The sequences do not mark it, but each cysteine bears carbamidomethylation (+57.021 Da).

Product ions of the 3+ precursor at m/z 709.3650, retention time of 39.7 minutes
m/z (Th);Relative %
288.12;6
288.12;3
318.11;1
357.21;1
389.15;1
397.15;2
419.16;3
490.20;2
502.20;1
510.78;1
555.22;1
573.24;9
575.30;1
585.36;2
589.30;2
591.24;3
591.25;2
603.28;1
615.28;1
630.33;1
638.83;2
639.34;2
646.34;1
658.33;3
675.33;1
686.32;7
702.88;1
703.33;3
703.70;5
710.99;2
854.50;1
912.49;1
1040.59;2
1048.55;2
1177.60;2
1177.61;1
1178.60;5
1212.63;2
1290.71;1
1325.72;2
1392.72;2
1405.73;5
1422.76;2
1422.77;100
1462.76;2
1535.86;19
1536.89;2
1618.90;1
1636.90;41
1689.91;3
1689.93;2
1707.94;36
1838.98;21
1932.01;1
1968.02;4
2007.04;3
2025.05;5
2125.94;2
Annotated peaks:
| m/z | ion |
|---|---|
| 288.12 | b3 |
| 318.11 | internal GQ[Deamidated]M |
| 357.21 | y3-H2O |
| 389.15 | internal GQ[Deamidated]MA |
| 419.16 | b4 |
| 490.20 | b5 |
| 573.24 | b6-H2O |
| 585.36 | y5 |
| 591.24 | b6 |
| 686.32 | b7-H2O |
| 702.88 | y13-H2O^2 |
| 1040.59 | y9 |
| 1212.63 | y11 |
| 1325.72 | y12 |
| 1422.77 | y13 |
| 1535.86 | y14 |
| 1618.90 | y15-H2O |
| 1636.90 | y15 |
| 1689.93 | y16-H2O |
| 1707.94 | y16 |
| 1838.98 | y17 |
| 1968.02 | y18 |
| 2007.04 | y19-H2O |
| 2025.05 | y19 |
Possible peptides:
1) TGQ[Deamidated]MATIPIGDQGRNPIEVK (prob. 95%)
Modifications: deamidation on Q3
Calculated mass: 2125.0838 Da
Bond coverage: 11 of 19
Observed mass: 2125.073 Da

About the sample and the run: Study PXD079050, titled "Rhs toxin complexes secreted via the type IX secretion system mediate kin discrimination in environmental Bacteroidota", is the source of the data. The specimen is from Chryseobacterium nematophagum. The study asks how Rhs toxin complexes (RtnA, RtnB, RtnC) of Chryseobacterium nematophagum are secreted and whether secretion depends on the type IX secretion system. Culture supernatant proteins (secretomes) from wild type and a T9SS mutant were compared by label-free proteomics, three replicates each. Experimental condition: material: culture supernatant (secreted proteins); genotype: wild type; time: overnight culture; extract: TCA precipitation. Peptides were generated by digestion with trypsin. The experiment used timsTOF HT as its mass spectrometer.